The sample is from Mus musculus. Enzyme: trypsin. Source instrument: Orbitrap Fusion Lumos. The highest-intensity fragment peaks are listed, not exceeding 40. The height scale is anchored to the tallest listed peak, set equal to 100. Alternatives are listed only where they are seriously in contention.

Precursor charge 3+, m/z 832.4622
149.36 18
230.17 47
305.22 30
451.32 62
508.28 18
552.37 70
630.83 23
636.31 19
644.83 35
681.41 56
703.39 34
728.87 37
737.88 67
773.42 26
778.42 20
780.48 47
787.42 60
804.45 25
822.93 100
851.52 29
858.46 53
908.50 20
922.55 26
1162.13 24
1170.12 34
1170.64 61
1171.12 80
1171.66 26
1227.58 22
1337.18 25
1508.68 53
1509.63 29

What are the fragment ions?
y1 451.32
y2 552.37
y3 681.41
y4 780.48
y5 851.52
y6 922.55
b3 636.31
b9 2+ 644.83
b11 2+ 737.88
b12 2+ 787.42
b13 2+ 822.93
b14 2+ 858.46
b11-H2O 2+ 728.87
whole tag 305.22

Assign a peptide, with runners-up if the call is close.
(tmtpro)-SEDRPSSPQVSVAAVETK(tmtpro)
Match probability: 99%

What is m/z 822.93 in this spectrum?
The peak at m/z 822.93 is assigned to b13 2+, which represents the first 13 residues (SEDRPSSPQVSVA), charge 2+.